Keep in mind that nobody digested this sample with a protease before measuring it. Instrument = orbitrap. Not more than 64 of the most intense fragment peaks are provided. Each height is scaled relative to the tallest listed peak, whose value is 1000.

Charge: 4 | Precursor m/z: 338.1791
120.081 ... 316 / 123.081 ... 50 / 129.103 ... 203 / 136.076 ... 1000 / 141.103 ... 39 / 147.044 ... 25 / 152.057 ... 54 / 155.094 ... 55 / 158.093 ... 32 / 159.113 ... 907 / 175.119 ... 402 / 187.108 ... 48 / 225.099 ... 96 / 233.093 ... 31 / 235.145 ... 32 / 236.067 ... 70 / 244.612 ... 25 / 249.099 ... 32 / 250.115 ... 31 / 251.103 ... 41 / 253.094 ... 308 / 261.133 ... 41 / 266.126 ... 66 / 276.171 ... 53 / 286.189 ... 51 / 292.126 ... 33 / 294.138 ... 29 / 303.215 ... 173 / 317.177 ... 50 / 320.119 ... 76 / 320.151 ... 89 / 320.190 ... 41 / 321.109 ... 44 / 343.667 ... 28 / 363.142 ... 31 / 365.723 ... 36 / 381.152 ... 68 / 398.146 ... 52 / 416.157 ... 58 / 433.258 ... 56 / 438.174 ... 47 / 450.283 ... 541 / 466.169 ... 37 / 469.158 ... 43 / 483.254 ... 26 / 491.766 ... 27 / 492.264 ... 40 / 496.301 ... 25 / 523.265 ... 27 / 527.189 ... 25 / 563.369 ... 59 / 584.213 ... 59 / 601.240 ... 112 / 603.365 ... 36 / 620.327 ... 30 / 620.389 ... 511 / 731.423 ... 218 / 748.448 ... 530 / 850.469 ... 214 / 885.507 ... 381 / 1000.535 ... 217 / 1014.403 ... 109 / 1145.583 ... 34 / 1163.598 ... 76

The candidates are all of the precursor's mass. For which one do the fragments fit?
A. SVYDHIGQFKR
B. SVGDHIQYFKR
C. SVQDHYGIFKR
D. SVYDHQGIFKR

SVYDHQGIFKR, labeled D.

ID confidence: 0.99
Matched peaks: y(1) at 175.12, y(2) at 303.22, y(3) at 450.28, y(4) at 563.37, y(5) at 620.39, y(6) at 748.45, y(7) at 885.51, y(8) at 1000.54, y(9) at 1163.60, b(2) at 187.11, y(1)-NH3 at 158.09, y(2)-NH3 at 286.19, y(3)-NH3 at 433.26, y(5)-NH3 at 603.37, y(6)-NH3 at 731.42, y(8)-H2O++ at 491.77, y(9)-H2O at 1145.58, a(2) at 159.11, int(DH-CO) at 225.10, int(DH) at 253.09, int(HQ) at 266.13, int(FK) at 276.17, int(DHQ) at 381.15, int(YDH) at 416.16, int(DHQG) at 438.17, F immonium at 120.08, Y immonium at 136.08